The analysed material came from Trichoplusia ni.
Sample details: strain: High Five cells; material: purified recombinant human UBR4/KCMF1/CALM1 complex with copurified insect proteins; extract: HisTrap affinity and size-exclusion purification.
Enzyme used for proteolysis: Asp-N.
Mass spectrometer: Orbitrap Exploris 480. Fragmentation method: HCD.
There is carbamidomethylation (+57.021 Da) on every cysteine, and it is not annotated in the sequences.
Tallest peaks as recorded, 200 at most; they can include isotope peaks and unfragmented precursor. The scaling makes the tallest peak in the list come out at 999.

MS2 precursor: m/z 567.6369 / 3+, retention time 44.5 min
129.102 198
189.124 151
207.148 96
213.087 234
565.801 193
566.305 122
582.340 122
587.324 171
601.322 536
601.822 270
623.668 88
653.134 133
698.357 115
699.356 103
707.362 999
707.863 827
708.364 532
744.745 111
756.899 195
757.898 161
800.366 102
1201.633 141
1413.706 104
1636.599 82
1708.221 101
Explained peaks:
189.124	y2
213.087	int. PD
565.801	b10++
566.305	b10++ iso1
582.340	b5
601.322	b11++
601.822	b11++ iso1
698.357	b13-H2O++
707.362	b13++
707.863	b13++ iso1
708.364	b13++ iso2
756.899	b14++
1201.633	b11
1413.706	b13
Peptide candidates:
  ERKPAPPPQEAPDVVA 90%
Explained intensity: 77%
Bonds covered: 5 of 15
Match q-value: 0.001
Neutral mass: 1699.889 Da